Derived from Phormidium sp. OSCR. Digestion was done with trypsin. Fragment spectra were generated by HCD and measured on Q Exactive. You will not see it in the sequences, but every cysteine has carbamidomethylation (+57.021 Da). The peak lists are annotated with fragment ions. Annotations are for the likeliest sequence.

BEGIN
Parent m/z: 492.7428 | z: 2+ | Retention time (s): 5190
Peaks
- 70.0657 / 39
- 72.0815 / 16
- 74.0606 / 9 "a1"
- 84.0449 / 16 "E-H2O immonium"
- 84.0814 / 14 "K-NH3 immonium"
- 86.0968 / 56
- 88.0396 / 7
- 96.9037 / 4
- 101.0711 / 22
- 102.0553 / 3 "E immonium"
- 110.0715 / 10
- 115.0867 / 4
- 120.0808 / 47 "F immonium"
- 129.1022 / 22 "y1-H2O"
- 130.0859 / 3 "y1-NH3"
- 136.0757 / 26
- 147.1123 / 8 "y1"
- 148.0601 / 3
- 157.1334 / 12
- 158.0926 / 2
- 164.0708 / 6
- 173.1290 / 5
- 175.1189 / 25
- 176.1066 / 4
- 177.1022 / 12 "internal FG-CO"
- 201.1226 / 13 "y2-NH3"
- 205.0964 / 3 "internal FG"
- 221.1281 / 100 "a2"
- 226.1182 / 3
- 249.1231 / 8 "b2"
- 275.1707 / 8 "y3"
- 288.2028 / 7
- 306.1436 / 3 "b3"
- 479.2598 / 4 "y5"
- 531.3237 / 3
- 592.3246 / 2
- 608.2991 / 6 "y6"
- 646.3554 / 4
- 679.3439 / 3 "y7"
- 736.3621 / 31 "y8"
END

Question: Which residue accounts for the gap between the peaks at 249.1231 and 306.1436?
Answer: The residue matching the gap of 57.0205 is glycine (G), residue mass 57.0215.

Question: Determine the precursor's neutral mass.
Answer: A neutral mass of 983.471 Da follows from (m/z − 1.00728) × 2.

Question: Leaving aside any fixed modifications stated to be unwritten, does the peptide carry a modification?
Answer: No, nothing to report.

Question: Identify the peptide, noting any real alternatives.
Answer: TFGAEGFGAK
Conf.: very strong